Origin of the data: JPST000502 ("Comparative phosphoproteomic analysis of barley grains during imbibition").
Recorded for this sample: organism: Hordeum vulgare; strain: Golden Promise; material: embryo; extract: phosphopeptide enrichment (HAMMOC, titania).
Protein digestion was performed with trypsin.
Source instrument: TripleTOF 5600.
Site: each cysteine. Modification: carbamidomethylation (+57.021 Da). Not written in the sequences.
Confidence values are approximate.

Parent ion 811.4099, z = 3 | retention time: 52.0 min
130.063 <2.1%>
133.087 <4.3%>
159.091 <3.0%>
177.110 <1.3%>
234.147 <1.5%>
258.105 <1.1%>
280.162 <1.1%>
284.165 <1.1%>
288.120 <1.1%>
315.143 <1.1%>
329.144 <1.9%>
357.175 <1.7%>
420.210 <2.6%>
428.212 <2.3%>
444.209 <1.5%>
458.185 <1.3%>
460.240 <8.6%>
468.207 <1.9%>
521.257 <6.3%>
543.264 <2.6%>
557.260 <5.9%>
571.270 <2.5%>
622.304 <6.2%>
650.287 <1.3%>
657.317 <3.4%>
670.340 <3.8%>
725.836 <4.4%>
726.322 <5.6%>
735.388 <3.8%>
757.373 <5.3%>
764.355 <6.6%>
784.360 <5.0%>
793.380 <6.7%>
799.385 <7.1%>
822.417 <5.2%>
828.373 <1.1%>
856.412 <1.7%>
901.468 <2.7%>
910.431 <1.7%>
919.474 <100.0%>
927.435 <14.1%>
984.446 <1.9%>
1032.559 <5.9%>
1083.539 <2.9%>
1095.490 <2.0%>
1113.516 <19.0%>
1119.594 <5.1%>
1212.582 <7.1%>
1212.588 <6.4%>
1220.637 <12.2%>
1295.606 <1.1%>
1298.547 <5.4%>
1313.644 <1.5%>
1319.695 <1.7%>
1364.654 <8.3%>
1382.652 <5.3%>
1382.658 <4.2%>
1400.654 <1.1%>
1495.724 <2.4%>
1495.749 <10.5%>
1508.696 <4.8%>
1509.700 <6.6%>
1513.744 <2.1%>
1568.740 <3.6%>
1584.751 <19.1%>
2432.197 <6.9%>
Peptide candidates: {"VGAEAELEQWVTSLPSLTTGESK": "99%"}
Modifications: none; Elemental formula: C106H170N26O39; Theoretical neutral mass: 2431.2118 Da; Precursor mass error: -1.6 ppm; Explained intensity: 65%; Bond coverage: 17 of 22
Marked peaks: 919.474 (y9), 1113.516 (b10), 927.435 (b9), 1220.637 (y12), 1495.749 (b14-H2O), 460.240 (y9^2+), 799.385 (b8), 1212.588 (b11), 521.257 (y5), 622.304 (y6), 557.260 (b6), 1032.559 (y10), 822.417 (y8), 1119.594 (y11), 1382.658 (b13-H2O), 670.340 (b7), 735.388 (y7), 159.091 (Imm-W), 901.468 (y9-H2O), 420.210 (y4), 428.212 (b5), 1513.744 (b14), 1095.490 (b10-H2O), 329.144 (internal GAEA), 1319.695 (y13), 357.175 (b4), 910.431 (b9-NH3), 234.147 (y2), 1313.644 (b12), 288.120 (internal TGE), 315.143 (internal QW), 1295.606 (b12-H2O), 1400.654 (b13)